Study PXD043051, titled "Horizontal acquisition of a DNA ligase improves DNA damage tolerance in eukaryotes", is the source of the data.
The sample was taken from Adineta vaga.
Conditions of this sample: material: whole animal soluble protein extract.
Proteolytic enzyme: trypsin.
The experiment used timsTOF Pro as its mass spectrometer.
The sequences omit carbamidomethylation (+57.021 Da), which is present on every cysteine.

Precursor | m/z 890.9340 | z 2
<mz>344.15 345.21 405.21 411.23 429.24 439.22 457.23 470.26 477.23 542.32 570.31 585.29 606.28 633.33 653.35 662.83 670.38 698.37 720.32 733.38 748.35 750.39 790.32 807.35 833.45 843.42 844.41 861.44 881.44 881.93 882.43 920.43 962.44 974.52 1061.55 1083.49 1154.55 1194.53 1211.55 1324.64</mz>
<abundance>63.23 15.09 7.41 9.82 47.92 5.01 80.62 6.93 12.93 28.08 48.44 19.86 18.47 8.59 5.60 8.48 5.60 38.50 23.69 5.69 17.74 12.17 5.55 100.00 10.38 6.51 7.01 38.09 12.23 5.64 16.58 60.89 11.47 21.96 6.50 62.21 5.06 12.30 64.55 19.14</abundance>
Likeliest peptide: LDDIIQYISNENESK
Probability correct: 99%
Modified residues: none | Calculated mass: 1779.8527 Da | Precursor mass error: +0.4 ppm | Matched intensity: 83% | Bond coverage: 8 of 14 | Measured neutral mass: 1779.853 Da | Order taken from the database: L1-D3, N10-E11, N12-K15
Fragment assignments: 344.15 [b3+], 405.21 [int IQY], 429.24 [a4+], 439.22 [b4-H2O+], 457.23 [b4+], 470.26 [int DIIQ], 477.23 [y4+], 542.32 [a5+], 570.31 [b5+], 662.83 [y11++], 670.38 [a6+], 698.37 [b6+], 720.32 [y6+], 790.32 [y7-NH3+], 807.35 [y7+], 833.45 [a7+], 843.42 [b7-H2O+], 844.41 [b7-NH3+], 861.44 [b7+], 881.93 [p-H2O++], 920.43 [y8+], 974.52 [b8+], 1061.55 [b9+], 1083.49 [y9+], 1194.53 [y10-NH3+], 1211.55 [y10+], 1324.64 [y11+]